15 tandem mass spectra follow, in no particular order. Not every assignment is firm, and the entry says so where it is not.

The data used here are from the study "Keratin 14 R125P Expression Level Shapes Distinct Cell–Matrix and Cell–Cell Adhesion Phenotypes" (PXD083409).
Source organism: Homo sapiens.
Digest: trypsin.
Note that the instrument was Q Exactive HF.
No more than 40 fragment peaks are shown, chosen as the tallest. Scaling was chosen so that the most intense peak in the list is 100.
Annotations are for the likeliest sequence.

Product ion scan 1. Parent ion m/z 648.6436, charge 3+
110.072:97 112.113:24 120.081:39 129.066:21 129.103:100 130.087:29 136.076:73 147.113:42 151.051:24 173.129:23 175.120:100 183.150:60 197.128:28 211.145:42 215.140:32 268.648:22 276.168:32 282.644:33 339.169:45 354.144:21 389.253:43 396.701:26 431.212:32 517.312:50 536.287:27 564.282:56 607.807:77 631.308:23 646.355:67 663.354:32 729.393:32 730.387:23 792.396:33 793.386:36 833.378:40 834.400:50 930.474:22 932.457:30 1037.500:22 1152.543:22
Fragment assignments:
- imm H, 110.072
- a1, 112.113
- y1, 175.120
- a2, 183.150
- LT-H2O internal, 197.128
- b2, 211.145
- LT internal, 215.140
- y2, 276.168
- b5²⁺, 282.644
- ESH internal, 354.144
- y3, 389.253
- b7²⁺, 396.701
- b8-H2O²⁺, 431.212
- y4, 517.312
- a5, 536.287
- b5, 564.282
- y5, 646.355
- b6, 663.354
- y6-CH4SO, 729.393
- b7, 792.396
- y6, 793.386
- y8-CH4SO, 930.474
- b9-H2O, 932.457
- b10, 1037.500
- y10, 1152.543
Rank 1: [Delta:H(2)C(2)]-LAESHVESASNM[Oxidation]EQLTR
Conf.: probable, 85%
Also possible: none found
Mods: an acetaldehyde adduct on the N-terminus and oxidation on M12
Share of listed intensity explained: 61%
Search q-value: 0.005
Protein match: Laminin subunit gamma-2 (LAMC2, Q13753)
Residues: 764-780

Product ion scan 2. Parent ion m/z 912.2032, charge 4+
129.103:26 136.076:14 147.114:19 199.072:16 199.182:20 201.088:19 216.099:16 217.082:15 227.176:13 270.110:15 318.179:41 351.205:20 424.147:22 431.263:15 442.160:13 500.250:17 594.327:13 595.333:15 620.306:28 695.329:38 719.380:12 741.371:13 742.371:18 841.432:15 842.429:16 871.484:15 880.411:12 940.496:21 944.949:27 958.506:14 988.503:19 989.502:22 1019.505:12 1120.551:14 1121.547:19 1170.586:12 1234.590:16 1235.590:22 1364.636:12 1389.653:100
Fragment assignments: none made
Rank 1: unidentified

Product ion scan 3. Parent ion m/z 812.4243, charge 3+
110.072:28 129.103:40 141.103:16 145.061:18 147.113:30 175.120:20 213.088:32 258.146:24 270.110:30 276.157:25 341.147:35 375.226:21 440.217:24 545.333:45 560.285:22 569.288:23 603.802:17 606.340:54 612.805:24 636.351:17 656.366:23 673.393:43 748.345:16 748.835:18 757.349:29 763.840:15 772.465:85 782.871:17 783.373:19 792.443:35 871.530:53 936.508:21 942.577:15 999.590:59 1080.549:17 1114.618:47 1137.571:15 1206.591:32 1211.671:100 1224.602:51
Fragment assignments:
- imm H, 110.072
- y1-H2O, 129.103
- GS internal, 145.061
- y1, 147.113
- PD internal, 213.088
- y2-H2O, 258.146
- PDG internal, 270.110
- y2, 276.157
- PDGA internal, 341.147
- y3, 375.226
- PDGAV internal, 440.217
- y5, 545.333
- b12-H2O²⁺, 560.285
- b12²⁺, 569.288
- b13-H2O²⁺, 603.802
- y12²⁺, 606.340
- b13²⁺, 612.805
- b5, 636.351
- y6-NH3, 656.366
- y6, 673.393
- y7, 772.465
- b17²⁺, 782.871
- b17²⁺+i, 783.373
- b7, 792.443
- y8, 871.530
- y9, 942.577
- y10, 999.590
- b11, 1080.549
- y11, 1114.618
- b12, 1137.571
- b13-H2O, 1206.591
- y12, 1211.671
- b13, 1224.602
Rank 1: KALH[Carbamidomethyl]EGVGSGSGSPDGAVVQGLVEK
Conf.: possible, 50%
Also possible: [Carbamidomethyl]-KALHEGVGSGSGSPDGAVVQGLVEK [unlikely, 10%]; KALHE[Carbamidomethyl]GVGSGSGSPDGAVVQGLVEK [unlikely, 5%]
Positional isomers that this scan does not fully resolve.

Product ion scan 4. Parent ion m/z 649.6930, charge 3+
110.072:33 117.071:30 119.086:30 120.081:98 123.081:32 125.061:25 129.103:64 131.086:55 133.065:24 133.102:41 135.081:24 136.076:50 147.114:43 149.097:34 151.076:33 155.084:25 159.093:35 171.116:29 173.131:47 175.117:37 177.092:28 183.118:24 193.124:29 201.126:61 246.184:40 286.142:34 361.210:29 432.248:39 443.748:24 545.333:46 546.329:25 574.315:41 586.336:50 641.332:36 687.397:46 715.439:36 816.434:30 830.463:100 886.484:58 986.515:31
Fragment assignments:
- imm H, 110.072
- y1-H2O, 129.103
- y1, 147.114
- y2, 246.184
- IDG internal, 286.142
- y3, 361.210
- y4, 432.248
- y5, 545.333
- b5, 574.315
- b6, 687.397
- y7, 715.439
- b7, 816.434
- y8, 830.463
- b9-H2O, 986.515
Rank 1: GH[Oxidation]LHLLETSIDGILADVK
Conf.: unlikely, 35%
Also possible: GHLH[Oxidation]LLETSIDGILADVK [unlikely, 35%]
Positional isomers that this scan does not fully resolve.

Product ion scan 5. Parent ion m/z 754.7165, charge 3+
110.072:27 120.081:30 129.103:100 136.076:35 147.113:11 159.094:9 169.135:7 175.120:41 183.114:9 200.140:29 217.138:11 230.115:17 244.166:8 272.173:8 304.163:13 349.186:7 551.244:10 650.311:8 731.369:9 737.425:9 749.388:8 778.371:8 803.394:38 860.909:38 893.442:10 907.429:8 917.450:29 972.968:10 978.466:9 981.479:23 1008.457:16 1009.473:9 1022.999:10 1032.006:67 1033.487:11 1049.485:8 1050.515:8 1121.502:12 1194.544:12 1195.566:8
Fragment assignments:
- y1, 175.120
- b2-NH3, 183.114
- b2, 200.140
- TQ internal, 230.115
- y2, 304.163
- y13²⁺, 803.394
- y14²⁺, 860.909
- y15²⁺, 917.450
- y16-NH3²⁺, 972.968
- y16²⁺, 981.479
- y17-H2O²⁺, 1022.999
- y17²⁺, 1032.006
- y9, 1121.502
Rank 1: AKTQIN[Deamidated]SQLRPMMSELEER
Conf.: probable, 90%
Also possible: none found
Mods: deamidation on N6
Chemical formula: C93H160N28O33S2
Share of listed intensity explained: 45%
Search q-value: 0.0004
Protein match: Laminin subunit gamma-2 (LAMC2, Q13753)
Residues: 1130-1148

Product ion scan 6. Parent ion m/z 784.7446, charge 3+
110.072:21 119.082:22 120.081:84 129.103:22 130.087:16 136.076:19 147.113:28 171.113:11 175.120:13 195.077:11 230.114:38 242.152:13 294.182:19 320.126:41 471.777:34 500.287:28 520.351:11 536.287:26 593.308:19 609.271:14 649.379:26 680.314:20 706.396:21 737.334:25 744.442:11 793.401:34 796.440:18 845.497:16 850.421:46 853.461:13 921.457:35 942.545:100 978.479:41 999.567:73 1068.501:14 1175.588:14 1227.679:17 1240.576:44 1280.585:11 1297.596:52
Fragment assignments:
- imm H, 110.072
- imm F, 120.081
- y1-H2O, 129.103
- y1-NH3, 130.087
- y1, 147.113
- b2, 230.114
- LQ internal, 242.152
- y2, 294.182
- FGD internal, 320.126
- y8²⁺, 471.777
- y4, 520.351
- PTSHL internal, 536.287
- b5, 609.271
- b7, 737.334
- y6, 744.442
- y7, 845.497
- b8, 850.421
- y8, 942.545
- b9, 978.479
- y11, 1227.679
- b12, 1297.596
Rank 1: TQANH[Carbamidomethyl]GALQFGDIPTSHLLFK
Conf.: likely, 65%
Also possible: none found

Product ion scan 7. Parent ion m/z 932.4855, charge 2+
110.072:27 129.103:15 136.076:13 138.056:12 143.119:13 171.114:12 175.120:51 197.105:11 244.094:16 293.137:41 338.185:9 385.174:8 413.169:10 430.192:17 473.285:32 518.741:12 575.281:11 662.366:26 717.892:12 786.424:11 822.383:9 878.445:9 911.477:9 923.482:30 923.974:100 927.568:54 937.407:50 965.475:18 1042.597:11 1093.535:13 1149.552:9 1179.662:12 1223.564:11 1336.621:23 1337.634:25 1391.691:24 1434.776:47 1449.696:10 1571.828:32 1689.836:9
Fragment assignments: none made
Rank 1: no peptide assigned

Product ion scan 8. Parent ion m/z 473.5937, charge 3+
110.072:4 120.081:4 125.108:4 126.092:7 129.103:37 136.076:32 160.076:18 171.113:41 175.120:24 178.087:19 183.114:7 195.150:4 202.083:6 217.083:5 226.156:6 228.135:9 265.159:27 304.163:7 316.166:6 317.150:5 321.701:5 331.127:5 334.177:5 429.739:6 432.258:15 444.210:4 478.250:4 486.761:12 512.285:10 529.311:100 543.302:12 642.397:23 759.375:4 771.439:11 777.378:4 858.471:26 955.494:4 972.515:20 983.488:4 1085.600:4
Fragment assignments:
- imm Y, 136.076
- y1, 175.120
- a1, 178.087
- NS internal, 202.083
- SE internal, 217.083
- PK internal, 226.156
- LN internal, 228.135
- y4²⁺, 265.159
- y2, 304.163
- b2-H2O, 316.166
- b2-NH3, 317.150
- y5²⁺, 321.701
- NSE internal, 331.127
- b2, 334.177
- y7²⁺, 429.739
- y3, 432.258
- LNSE internal, 444.210
- y8-NH3²⁺, 478.250
- y8²⁺, 486.761
- y4-NH3, 512.285
- y4, 529.311
- y9²⁺, 543.302
- y5, 642.397
- b6-H2O, 759.375
- y6, 771.439
- b6, 777.378
- y7, 858.471
- y8-NH3, 955.494
- y8, 972.515
- y9, 1085.600
Rank 1: [Acetyl]-YKLNSELPKER
Conf.: probable, 90%
Also possible: none found
Mods: acetylation on the N-terminus
Chemical formula: C63H103N17O20
Share of listed intensity explained: 76%
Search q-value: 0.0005
Protein match: Laminin subunit alpha-3 (LAMA3, Q16787)
Residues: 2658-2668

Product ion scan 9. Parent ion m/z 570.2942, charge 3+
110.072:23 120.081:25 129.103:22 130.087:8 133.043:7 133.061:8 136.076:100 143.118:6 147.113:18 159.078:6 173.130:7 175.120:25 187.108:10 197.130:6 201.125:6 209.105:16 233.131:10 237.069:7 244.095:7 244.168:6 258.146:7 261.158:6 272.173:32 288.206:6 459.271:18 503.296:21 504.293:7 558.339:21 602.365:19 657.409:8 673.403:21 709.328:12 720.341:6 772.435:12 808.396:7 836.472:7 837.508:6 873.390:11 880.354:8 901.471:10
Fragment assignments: none made
Rank 1: unidentified

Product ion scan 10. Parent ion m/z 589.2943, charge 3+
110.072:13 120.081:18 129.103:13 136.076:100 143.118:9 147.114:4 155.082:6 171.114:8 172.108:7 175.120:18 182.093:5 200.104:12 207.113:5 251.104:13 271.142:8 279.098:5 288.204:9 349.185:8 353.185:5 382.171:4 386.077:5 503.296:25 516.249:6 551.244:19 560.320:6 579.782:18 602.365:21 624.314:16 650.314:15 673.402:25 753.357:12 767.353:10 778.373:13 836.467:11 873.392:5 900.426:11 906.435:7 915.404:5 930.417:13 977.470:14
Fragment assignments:
- imm H, 110.072
- imm Y, 136.076
- AV-CO internal, 143.118
- AV internal, 171.114
- y1, 175.120
- y2, 288.204
- PPSA internal, 353.185
- y4, 503.296
- PPSAY internal, 516.249
- y5, 602.365
- y6, 673.402
- b7, 767.353
- y7, 836.467
- b8, 930.417
Rank 1: GYH[Carbamidomethyl]PPSAYYAVSQLR
Conf.: possible, 50%
Also possible: [Carbamidomethyl]-GYHPPSAYYAVSQLR [unlikely, 20%]
Positional isomers that this scan does not fully resolve.

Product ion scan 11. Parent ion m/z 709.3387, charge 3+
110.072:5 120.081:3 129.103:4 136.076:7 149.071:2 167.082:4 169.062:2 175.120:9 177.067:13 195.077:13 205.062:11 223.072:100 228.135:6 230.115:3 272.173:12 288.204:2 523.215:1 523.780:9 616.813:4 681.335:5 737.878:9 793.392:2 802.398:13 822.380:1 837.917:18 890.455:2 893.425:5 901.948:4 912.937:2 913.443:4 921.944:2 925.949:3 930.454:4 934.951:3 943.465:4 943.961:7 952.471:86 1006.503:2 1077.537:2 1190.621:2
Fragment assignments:
- imm H, 110.072
- imm Y, 136.076
- y1, 175.120
- a2, 195.077
- b2-H2O, 205.062
- b2, 223.072
- TQ internal, 230.115
- y2, 288.204
- b5, 523.215
- y8²⁺, 523.780
- y10²⁺, 616.813
- y11²⁺, 681.335
- y12²⁺, 737.878
- y13-H2O²⁺, 793.392
- y13²⁺, 802.398
- y14²⁺, 837.917
- y7, 890.455
- y15²⁺, 901.948
- y16-H2O²⁺, 943.465
- y16-NH3²⁺, 943.961
- y16²⁺, 952.471
Rank 1: EATQAEIEADRSYQHSLR + a sodium ion in place of a proton (+21.982 Da) (site open)
Conf.: probable, 90%
Also possible: none found
Protein match: Laminin subunit gamma-2 (LAMC2, Q13753)
Residues: 833-850

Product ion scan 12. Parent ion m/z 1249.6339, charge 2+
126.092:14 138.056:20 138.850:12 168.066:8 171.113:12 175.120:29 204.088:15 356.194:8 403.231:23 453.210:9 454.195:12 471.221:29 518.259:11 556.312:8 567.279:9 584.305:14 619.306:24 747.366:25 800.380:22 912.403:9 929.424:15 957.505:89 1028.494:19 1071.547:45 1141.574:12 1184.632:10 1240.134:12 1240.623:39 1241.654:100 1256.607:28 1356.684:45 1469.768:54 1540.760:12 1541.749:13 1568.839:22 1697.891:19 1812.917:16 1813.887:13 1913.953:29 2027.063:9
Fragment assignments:
- GL internal, 171.113
- y1, 175.120
- y3, 403.231
- y4, 518.259
- y5, 619.306
- y6, 747.366
- b8-H2O, 912.403
- y8, 957.505
- y9, 1071.547
- y10, 1184.632
- precursor-H2O²⁺, 1240.623
- y11, 1241.654
- y12, 1356.684
- y13, 1469.768
- b14, 1541.749
- y14, 1568.839
- y15, 1697.891
- y16, 1812.917
- y17, 1913.953
Rank 1: [Carbamyl]-KANDITDEVLDGLNPIQTDVER
Conf.: probable, 90%
Also possible: none found
Mods: carbamylation on the N-terminus
Chemical formula: C104H172N30O41
Share of listed intensity explained: 67%
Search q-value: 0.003
Protein match: Laminin subunit alpha-3 (LAMA3, Q16787)
Residues: 2294-2315

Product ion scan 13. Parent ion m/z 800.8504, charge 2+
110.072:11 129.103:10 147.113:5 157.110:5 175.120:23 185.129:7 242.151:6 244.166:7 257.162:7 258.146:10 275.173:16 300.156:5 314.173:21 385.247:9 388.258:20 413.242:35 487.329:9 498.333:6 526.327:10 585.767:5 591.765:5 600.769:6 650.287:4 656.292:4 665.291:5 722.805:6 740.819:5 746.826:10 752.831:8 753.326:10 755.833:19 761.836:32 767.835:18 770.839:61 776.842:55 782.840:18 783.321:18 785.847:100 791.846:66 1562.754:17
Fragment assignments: none made
Rank 1: unidentified

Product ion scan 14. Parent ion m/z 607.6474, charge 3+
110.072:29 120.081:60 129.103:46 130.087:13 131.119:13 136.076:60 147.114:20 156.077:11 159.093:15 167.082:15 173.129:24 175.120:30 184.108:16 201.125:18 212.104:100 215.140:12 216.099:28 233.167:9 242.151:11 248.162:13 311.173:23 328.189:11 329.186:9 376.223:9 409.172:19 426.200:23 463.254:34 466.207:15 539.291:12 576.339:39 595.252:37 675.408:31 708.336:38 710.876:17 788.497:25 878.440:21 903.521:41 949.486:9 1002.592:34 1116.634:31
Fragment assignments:
- y1, 175.120
- b2, 216.099
- AGL internal, 242.151
- b3-H2O, 311.173
- b3, 329.186
- y3, 466.207
- y4, 595.252
- y5, 708.336
- y7, 878.440
- y8, 949.486
Rank 1: SQLQGLSASAGLLEQM[Dioxidation]R
Conf.: probable, 90%
Also possible: none found
Mods: dioxidation on M16
Chemical formula: C74H129N23O28S
Share of listed intensity explained: 22%
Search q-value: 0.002
Protein match: Laminin subunit alpha-3 (LAMA3, Q16787)
Residues: 1845-1861

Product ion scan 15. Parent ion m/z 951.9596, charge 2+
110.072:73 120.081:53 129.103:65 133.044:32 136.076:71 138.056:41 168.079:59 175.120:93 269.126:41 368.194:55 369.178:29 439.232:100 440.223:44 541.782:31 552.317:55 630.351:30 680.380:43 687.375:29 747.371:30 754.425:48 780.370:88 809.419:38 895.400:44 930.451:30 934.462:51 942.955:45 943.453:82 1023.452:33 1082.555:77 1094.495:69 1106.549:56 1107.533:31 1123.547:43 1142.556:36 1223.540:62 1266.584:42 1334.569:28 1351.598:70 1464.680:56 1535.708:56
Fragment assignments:
- b2-H2O, 168.079
- y1, 175.120
- b3, 269.126
- b4, 368.194
- b5, 439.232
- b6, 552.317
- b7, 680.380
- y7, 780.370
- b8, 809.419
- y8, 895.400
- precursor-H2O²⁺, 942.955
- precursor-NH3²⁺, 943.453
- y9, 1023.452
- y10, 1094.495
- b11, 1123.547
- y11, 1223.540
- y12-NH3, 1334.569
- y12, 1351.598
- y13, 1464.680
- y14, 1535.708
Rank 1: QGT[Dehydrated]VALQEAQDTMQGTSR
Conf.: possible, 60%
Also possible: none found